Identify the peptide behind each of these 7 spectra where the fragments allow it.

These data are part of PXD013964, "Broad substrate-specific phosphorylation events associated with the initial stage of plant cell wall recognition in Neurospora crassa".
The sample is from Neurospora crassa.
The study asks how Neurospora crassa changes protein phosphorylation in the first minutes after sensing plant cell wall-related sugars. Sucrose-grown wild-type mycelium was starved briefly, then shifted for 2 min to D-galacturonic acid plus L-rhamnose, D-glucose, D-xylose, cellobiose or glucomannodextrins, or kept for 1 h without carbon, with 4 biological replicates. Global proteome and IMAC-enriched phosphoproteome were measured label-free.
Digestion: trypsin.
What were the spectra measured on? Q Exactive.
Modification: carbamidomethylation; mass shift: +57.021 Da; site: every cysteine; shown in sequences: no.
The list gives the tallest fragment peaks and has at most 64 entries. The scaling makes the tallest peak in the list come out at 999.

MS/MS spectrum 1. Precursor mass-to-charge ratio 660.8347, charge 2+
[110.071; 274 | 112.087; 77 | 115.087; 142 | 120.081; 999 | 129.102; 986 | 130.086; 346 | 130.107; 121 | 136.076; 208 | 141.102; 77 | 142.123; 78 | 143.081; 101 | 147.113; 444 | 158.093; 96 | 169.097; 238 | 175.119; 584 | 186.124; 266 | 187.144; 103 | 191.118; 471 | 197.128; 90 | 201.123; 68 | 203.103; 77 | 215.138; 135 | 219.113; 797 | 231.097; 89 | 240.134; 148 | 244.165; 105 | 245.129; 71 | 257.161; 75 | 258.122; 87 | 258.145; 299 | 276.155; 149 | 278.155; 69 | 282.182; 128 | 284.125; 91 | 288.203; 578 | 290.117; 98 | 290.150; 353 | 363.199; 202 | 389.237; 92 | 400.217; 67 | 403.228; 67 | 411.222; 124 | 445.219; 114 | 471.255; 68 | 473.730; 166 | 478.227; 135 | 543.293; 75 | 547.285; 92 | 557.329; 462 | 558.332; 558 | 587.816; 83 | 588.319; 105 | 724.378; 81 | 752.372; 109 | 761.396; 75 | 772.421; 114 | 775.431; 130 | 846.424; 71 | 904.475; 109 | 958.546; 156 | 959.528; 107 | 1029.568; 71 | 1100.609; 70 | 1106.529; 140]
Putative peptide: LTSDESTALVER
Certainty: 90%
Modified residues: none | Chemical formula: C54H93N15O23 | Mass error: -1.5 ppm | Backbone bonds with an ion: 5 of 11
What each peak is: y1 175.119, y10 1106.529, b2 215.138, y7 775.431, y8 904.475, a2 187.144, y1-NH3 158.093, b2-H2O 197.128, R-NH3 immonium 112.087, y3 403.228

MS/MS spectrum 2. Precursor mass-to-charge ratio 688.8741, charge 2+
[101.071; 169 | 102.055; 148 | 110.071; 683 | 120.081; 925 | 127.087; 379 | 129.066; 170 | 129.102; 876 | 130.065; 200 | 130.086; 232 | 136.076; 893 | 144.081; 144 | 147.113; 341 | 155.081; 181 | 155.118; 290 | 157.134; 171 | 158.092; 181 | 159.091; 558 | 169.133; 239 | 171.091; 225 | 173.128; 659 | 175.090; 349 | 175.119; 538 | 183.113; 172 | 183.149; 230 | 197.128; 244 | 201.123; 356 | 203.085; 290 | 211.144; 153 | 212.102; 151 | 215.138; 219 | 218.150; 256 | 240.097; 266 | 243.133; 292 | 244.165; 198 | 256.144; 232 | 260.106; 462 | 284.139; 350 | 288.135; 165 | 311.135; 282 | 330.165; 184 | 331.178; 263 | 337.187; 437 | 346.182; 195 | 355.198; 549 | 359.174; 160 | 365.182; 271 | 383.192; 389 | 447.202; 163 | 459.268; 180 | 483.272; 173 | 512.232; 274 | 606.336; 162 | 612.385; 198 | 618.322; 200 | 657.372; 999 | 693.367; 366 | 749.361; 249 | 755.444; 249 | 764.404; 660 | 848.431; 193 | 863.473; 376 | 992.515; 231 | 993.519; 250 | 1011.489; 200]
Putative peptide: AMGVVYVPGLGWK
Certainty: 90%
Modified residues: none | Chemical formula: C66H101N15O15S | Mass error: +1.0 ppm | Backbone bonds with an ion: 5 of 12 | Organism: Neurospora crassa
What each peak is: y6 657.372, Y immonium 136.076, y1-H2O 129.102, W immonium 159.091, b3 260.106, a2 175.090, y1 147.113, b2 203.085, a4 331.178, y1-NH3 130.086, internal-MGV 288.135, b4 359.174

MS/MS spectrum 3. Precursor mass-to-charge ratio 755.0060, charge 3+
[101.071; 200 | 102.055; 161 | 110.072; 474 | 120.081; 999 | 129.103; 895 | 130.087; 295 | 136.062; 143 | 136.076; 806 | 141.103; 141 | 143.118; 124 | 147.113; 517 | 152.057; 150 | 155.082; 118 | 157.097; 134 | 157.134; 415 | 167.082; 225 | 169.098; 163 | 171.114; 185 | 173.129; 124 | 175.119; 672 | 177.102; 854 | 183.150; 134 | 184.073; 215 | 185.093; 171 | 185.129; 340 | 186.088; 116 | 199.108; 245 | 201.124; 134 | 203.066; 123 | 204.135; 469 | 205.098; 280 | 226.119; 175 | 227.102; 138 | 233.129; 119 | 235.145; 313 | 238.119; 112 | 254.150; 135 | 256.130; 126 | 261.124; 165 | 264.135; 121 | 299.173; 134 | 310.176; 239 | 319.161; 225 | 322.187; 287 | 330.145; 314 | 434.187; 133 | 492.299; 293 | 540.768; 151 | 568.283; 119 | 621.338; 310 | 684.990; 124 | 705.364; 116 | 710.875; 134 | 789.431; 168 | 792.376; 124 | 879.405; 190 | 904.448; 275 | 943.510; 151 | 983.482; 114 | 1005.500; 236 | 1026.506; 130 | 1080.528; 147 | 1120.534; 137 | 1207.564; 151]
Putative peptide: IAS[+79.9663]NGGDRPGLEHSATSVDDGK
Certainty: 90%
Modified residues: phosphorylation on S3 | Chemical formula: C88H144N29O39P | Mass error: +2.1 ppm | Backbone bonds with an ion: 7 of 21 | Organism: Neurospora crassa
What each peak is: y1-H2O 129.103, y1 147.113, H immonium 110.072, y2 204.135, a2 157.134, b2 185.129, y1-NH3 130.087, y3 319.161, y9 879.405, E immonium 102.055, b3-H3PO4 254.150, y4 434.187, y8 792.376

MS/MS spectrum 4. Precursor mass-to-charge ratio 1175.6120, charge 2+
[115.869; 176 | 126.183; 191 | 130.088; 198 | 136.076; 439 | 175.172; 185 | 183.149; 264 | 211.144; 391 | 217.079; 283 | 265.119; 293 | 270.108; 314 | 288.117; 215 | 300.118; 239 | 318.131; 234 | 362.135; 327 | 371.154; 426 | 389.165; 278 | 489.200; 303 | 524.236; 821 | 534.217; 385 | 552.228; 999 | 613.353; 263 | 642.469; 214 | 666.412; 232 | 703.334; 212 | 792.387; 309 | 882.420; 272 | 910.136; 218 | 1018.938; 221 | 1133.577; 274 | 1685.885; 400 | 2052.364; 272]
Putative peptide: ATDTYIPLASALLEVLNSAEMK
Certainty: 90%
Modified residues: none | Chemical formula: C104H172N24O35S | Mass error: -1.8 ppm | Backbone bonds with an ion: 6 of 21 | Organism: Neurospora crassa
What each peak is: b5 552.228, Y immonium 136.076, b4-H2O 371.154, y16 1685.885, internal-IP 211.144, b5-H2O 534.217, b3-H2O 270.108, y7 792.387, internal-TY 265.119, internal-TD 217.079, b4 389.165, y10 1133.577, internal-IP-CO 183.149, b3 288.117, y1-NH3 130.088

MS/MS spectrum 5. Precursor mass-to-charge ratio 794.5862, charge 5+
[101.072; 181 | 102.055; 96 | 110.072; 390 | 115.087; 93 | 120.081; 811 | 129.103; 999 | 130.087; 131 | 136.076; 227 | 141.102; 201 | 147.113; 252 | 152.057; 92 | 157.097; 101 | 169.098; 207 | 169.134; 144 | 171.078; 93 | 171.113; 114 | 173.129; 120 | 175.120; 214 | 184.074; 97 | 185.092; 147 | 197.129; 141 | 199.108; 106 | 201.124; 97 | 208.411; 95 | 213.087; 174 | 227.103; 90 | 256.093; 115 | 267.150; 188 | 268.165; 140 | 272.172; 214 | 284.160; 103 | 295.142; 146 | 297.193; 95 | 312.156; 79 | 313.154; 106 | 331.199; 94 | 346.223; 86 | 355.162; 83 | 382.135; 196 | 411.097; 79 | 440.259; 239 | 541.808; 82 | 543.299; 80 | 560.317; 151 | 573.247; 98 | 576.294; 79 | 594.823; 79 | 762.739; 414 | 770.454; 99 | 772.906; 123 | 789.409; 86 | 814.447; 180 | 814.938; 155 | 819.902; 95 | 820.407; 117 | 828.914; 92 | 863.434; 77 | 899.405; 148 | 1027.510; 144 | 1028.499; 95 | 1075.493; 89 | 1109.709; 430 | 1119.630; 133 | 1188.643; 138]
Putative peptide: [+42.0106]-MENRPASAKPATTASTPSQSSTPDVKS[+79.9663]PATRPLYSSK
Certainty: 90%
Modified residues: acetylation on the N-terminus and phosphorylation on S27 | Chemical formula: C164H271N48O62PS | Mass error: -1.0 ppm | Backbone bonds with an ion: 9 of 36 | Organism: Neurospora crassa
What each peak is: y1-H2O 129.103, y1 147.113, Y immonium 136.076, Q immonium 101.072, y15-H3PO4++ 814.447, y10++ 560.317, b8 899.405, internal-PSQ-H2O 295.142, b9 1027.510, y11-H3PO4 1188.643, y10 1119.630, y1-NH3 130.087, b16-NH3++ 820.407, internal-PSQ 313.154, y7+++ 284.160, b4 573.247, E immonium 102.055, b16-H2O++ 819.902, internal-AKP 297.193, b20++ 1028.499, b16++ 828.914, internal-PDV 312.156, y11-H3PO4++ 594.823, y15++ 863.434

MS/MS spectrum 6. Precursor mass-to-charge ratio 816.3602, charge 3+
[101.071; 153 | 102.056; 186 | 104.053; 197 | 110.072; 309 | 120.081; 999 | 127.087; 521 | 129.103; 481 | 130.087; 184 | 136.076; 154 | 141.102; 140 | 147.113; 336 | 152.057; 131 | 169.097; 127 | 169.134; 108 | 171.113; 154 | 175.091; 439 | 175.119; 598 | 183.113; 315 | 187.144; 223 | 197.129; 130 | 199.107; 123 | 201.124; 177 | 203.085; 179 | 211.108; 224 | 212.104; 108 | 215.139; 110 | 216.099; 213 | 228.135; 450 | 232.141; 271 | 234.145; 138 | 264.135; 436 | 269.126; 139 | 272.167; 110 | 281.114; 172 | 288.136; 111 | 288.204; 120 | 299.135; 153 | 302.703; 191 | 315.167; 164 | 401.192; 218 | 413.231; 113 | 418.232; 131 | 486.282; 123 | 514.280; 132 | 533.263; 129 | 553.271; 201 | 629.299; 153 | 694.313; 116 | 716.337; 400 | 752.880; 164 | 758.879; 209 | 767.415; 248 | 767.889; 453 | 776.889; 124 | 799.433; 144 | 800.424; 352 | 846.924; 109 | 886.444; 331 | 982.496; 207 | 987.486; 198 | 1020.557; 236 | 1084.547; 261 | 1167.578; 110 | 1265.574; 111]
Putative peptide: AMGSNQAHSGQLT[+79.9663]PTGLSSETHR
Certainty: 60%
Also possible: AMGSNQAHS[+79.9663]GQLTPTGLSSETHR, probability 25%
Too few site-determining ions to place the modification firmly.
Organism: Neurospora crassa
What each peak is (first sequence): y1 175.119, a2 175.091, y6 716.337, y8 886.444, H immonium 110.072, y10 1084.547, y9 987.486, M immonium 104.053, E immonium 102.056, b2 203.085, y5 629.299, Q immonium 101.071, y15-H3PO4++ 776.889, y3 413.231, y11 1265.574, y11-H3PO4 1167.578

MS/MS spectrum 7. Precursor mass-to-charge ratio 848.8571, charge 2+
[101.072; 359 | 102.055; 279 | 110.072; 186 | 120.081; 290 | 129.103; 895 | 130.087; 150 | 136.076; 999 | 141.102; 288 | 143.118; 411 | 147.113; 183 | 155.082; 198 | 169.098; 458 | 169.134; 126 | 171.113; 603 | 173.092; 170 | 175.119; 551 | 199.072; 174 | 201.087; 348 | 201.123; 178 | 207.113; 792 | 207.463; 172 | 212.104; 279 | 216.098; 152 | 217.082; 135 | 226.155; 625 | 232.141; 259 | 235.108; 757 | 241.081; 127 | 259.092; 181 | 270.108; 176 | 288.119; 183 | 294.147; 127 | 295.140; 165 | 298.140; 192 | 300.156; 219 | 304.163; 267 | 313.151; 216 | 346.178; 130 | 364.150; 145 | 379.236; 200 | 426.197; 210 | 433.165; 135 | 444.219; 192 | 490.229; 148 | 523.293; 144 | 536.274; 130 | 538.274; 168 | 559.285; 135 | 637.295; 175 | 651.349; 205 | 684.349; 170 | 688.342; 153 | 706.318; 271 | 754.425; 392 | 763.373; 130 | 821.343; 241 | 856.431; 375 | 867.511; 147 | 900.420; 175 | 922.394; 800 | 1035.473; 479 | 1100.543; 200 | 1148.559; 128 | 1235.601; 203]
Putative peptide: YAESLITDS[+79.9663]FGEER
Certainty: 98%
Modified residues: phosphorylation on S9 | Chemical formula: C70H106N17O30P | Mass error: -1.9 ppm | Backbone bonds with an ion: 6 of 13 | Organism: Neurospora crassa
What each peak is: Y immonium 136.076, y8-H3PO4 922.394, a2 207.113, b2 235.108, y1 175.119, y9-H3PO4 1035.473, F immonium 120.081, E immonium 102.055, y6-H3PO4 706.318, y2 304.163, y7-H3PO4 821.343, y11-H3PO4 1235.601, internal-AES 288.119, internal-AES-H2O 270.108, y5 637.295, y4 490.229, b3 364.150, y10-H3PO4 1148.559